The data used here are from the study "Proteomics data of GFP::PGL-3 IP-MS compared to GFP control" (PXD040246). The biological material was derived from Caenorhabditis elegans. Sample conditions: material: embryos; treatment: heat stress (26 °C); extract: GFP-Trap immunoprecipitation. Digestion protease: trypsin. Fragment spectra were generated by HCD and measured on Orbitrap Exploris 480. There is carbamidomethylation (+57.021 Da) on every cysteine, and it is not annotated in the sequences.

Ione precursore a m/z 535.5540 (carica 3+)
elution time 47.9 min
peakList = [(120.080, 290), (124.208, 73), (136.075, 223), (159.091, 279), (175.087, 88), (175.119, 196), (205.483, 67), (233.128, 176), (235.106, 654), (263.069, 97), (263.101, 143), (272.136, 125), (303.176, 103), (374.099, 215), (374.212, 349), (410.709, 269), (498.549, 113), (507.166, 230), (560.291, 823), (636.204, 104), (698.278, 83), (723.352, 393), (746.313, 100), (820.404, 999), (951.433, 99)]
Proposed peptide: DFEDM(+15.99)MPYWAQR (prob. 70%); else DFEDMM(+15.99)PYWAQR (prob. 30%)
Positional isomers that this scan does not fully resolve.
Neutral mass: 1603.640 Da
Ion assignments under the best match: 175.119 is y1; 303.176 is y2; 374.212 is y3; 560.291 is y4; 723.352 is y5; 820.404 is y6; 410.709 is y6^2; 263.101 is b2; 507.166 is b4; 272.136 is y4-NH3^2; 235.106 is a2; 263.069 is internal-DM(+15.99); 120.080 is immonium F; 136.075 is immonium Y; 159.091 is immonium W